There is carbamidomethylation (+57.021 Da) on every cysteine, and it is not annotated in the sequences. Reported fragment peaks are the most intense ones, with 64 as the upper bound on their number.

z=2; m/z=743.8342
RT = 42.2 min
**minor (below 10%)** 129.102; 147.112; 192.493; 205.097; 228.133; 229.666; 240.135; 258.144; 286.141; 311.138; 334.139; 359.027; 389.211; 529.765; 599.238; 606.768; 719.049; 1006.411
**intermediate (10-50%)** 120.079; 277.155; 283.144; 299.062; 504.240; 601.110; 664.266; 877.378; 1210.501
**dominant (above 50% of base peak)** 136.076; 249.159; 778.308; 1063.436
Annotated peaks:
* 147.112 = y1
* 389.211 = y3
* 504.240 = y4
* 664.266 = y5
* 778.308 = y6
* 877.378 = y7
* 1006.411 = y8
* 1063.436 = y9
* 1210.501 = y10
* 277.155 = b2
* 129.102 = y1-H2O
* 258.144 = y2-NH3
* 249.159 = a2
* 205.097 = int FG
* 283.144 = int YF-CO
* 311.138 = int YF
* 334.139 = int FGE
* 120.079 = F immonium
* 136.076 = Y immonium
Best hit: IYFGEVNCDNQK (prob. 0.99)
Mass error: -1.3 ppm
Explained intensity: 86%
Bonds covered: 9 of 11
Species: Plasmodium falciparum

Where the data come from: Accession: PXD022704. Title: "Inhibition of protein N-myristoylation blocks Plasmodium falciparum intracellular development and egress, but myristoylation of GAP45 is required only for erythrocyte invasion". The sample was sourced from Plasmodium falciparum 3D7. Experimental condition: strain: 3D7; material: schizont-stage parasites (saponin-lysed infected erythrocytes); treatment: vehicle (DMSO); time: 11 hours labelling, 34 to 45 hours post-invasion; medium: RPMI 1640 with Albumax II; extract: YnMyr-labelled proteins, neutravidin enriched. The protease here was trypsin. The mass spectrometer was Q Exactive.